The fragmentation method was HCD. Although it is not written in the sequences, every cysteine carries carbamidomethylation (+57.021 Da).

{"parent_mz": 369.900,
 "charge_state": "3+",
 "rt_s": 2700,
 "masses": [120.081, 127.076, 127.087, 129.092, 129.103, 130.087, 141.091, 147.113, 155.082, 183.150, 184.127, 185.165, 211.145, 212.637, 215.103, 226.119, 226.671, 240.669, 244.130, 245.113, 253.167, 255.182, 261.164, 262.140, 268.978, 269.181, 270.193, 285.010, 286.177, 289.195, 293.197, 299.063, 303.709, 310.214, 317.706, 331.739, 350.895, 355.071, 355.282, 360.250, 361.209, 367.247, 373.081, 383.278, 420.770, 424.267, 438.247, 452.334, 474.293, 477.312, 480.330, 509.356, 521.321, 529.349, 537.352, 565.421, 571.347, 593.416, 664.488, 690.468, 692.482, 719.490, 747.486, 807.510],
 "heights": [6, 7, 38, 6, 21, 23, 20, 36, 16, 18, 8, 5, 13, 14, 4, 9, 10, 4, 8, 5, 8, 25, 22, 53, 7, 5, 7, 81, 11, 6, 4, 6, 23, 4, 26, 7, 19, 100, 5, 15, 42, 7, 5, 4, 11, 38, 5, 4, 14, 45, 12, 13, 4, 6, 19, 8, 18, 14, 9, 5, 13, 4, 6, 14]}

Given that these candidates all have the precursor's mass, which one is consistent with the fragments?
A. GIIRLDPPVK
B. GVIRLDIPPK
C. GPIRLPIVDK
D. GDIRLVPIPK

C, which is GPIRLPIVDK.

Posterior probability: 90%
Peaks accounted for: 262.14 [y2] | 477.31 [y8²⁺] | 361.21 [y3] | 424.27 [b4] | 127.09 [a2] | 147.11 [y1] | 317.71 [b6²⁺] | 130.09 [y1-NH3] | 129.10 [y1-H2O] | 350.90 [y9³⁺] | 537.35 [b5] | 183.15 [internal PI-CO] | 571.35 [y5] | 155.08 [b2] | 474.29 [y4] | 212.64 [b4²⁺] | 509.36 [a5] | 211.15 [internal PI] | 480.33 [internal PIRL] | 420.77 [y7²⁺] | 286.18 [y5²⁺] | 244.13 [y2-H2O] | 367.25 [internal PIR] | 270.19 [internal IR] | 747.49 [b7] | 690.47 [internal PIRLPI] | 269.18 [b5²⁺] | 245.11 [y2-NH3] | 383.28 [internal IRL] | 215.10 [internal VD] | 719.49 [a7] | 310.21 [internal PIV]